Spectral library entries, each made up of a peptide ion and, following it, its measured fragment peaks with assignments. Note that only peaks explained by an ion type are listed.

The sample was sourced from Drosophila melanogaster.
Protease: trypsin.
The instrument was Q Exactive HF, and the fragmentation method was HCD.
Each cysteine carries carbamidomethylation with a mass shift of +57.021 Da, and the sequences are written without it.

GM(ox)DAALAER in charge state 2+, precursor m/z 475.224
84.04;25 [E-18 immonium],
86.10;61 [L/I immonium],
102.06;10 [E immonium],
104.05;10 [M immonium],
141.07;32 [b2-64],
158.09;5 [y1-17],
175.12;52 [y1],
205.06;42 [b2],
256.09;9 [b3-64],
287.14;5 [y2-17],
304.16;9 [y2],
320.09;34 [b3],
327.13;6 [b4-64],
358.17;10 [y3-17],
375.20;47 [y3],
443.22;40 [p-64^2+],
488.28;56 [y4],
559.32;77 [y5],
630.36;55 [y6],
745.38;100 [y7]
Posterior probability: 0.99

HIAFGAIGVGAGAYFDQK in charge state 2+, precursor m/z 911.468
129.10;22 [y1-18],
130.09;8 [y1-17],
136.08;29 [Y immonium],
147.11;24 [y1],
223.16;100 [a2],
251.15;75 [b2],
258.14;19 [y2-17],
275.17;14 [y2],
304.18;30 [b3-18],
322.19;8 [b3],
390.20;8 [y3],
526.28;9 [b5],
537.26;10 [y4],
597.31;23 [b6],
700.33;10 [y5],
710.40;9 [b7],
828.39;9 [y7],
956.45;31 [y9],
1112.55;32 [y11],
1225.61;9 [y12],
1353.67;29 [y14],
1500.75;8 [y15],
1571.77;29 [y16]
Posterior probability: 0.99

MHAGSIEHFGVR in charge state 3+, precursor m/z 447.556
102.06;8 [E immonium],
104.05;9 [M immonium],
110.07;100 [H immonium],
120.08;9 [F immonium],
129.07;2 [int AG],
158.09;5 [y1-17],
175.12;19 [y1],
181.11;5 [int HA-28],
198.09;2 [int AGS-18],
209.10;14 [int HA],
216.10;6 [int AGS],
241.11;10 [a2],
249.10;3 [int EH-18],
267.11;2 [int EH],
269.11;43 [b2],
285.14;2 [int HF],
308.17;19 [y5^2+],
331.21;25 [y3],
340.14;6 [b3],
372.69;2 [y6^2+],
403.88;12 [y11^3+],
472.75;2 [y8^2+],
478.28;54 [y4],
484.20;3 [b5],
501.26;7 [y9^2+],
536.78;11 [y10^2+],
579.27;2 [b6-18],
598.31;2 [y5-17],
615.34;34 [y5],
744.38;30 [y6],
857.46;5 [y7],
1001.51;6 [y9]
Posterior probability: 0.99

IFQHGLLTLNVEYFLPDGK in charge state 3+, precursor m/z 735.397
186.12;12 [y2-18],
204.13;28 [y2],
228.13;7 [int LN],
233.17;5 [a2],
283.14;8 [b5-18^2+],
398.20;9 [y4-18],
416.21;100 [y4],
529.30;10 [y5],
583.30;8 [b5],
676.37;19 [y6],
696.38;11 [b6],
809.47;12 [b7],
839.43;29 [y7],
892.50;12 [b8-18],
910.52;9 [b8],
968.46;14 [y8],
1005.58;10 [b9-18],
1067.53;11 [y9],
1137.64;14 [b10]
Posterior probability: 0.99

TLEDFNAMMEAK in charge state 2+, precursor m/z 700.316
102.06;1 [E immonium],
104.05;1 [M immonium],
120.08;8 [F immonium],
129.10;6 [y1-18],
130.09;2 [y1-17],
147.11;6 [y1],
187.14;100 [a2],
197.13;1 [b2-18],
215.14;26 [b2],
218.15;11 [y2],
243.13;2 [int LE],
245.08;1 [int ED],
262.12;1 [int FN],
329.18;5 [y3-18],
332.13;1 [int MEA],
344.19;1 [b3],
347.19;5 [y3],
448.18;6 [int DFNA],
459.21;1 [b4],
478.23;11 [y4],
609.28;8 [y5],
680.31;8 [y6],
794.35;10 [y7],
941.43;9 [y8],
1056.45;15 [y9],
1167.48;5 [y10-18],
1185.49;20 [y10]
Posterior probability: 0.99